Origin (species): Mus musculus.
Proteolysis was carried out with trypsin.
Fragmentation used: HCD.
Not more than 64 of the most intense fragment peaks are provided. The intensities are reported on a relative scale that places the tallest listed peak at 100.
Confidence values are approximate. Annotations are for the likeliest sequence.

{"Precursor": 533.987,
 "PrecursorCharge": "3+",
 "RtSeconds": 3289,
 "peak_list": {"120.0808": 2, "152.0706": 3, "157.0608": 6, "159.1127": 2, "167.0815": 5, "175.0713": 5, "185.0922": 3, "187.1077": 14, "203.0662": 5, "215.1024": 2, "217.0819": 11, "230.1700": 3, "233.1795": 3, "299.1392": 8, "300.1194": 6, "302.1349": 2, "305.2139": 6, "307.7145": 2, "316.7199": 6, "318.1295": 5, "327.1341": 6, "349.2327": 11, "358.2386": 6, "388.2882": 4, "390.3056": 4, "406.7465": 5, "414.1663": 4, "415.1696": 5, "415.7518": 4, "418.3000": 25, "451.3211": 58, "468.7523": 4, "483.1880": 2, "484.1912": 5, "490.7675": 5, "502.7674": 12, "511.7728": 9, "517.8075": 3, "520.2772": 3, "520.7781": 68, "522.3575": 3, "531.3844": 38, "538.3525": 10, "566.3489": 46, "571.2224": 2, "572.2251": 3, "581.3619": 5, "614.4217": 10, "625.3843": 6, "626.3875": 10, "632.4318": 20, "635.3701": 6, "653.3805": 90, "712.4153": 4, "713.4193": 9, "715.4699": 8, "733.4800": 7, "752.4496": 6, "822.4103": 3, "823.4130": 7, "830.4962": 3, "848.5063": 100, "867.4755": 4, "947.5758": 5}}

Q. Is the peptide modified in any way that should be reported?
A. Yes, the peptide is modified: a TMTpro tag on the N-terminus and a TMTpro tag on K9.

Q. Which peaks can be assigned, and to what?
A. 159.1127 -> int. VS-CO, 175.0713 -> int. SD-CO, 187.1077 -> int. VS, 203.0662 -> int. SD, 215.1024 -> int. DV, 217.0819 -> int. TD, 300.1194 -> int. TTD-H2O, 302.1349 -> int. DVS, 305.2139 -> tag ion, 318.1295 -> int. TTD, 390.3056 -> a1, 418.3000 -> b1, 451.3211 -> y1, 531.3844 -> b2, 566.3489 -> y2, 614.4217 -> b3-H2O, 632.4318 -> b3, 635.3701 -> y3-H2O, 653.3805 -> y3, 715.4699 -> b4-H2O, 733.4800 -> b4, 752.4496 -> y4, 830.4962 -> b5-H2O, 848.5063 -> b5, 867.4755 -> y5, 947.5758 -> b6

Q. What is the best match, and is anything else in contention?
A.
1) [TMTpro]-ILTTDVSDK[TMTpro] | almost certain, 99%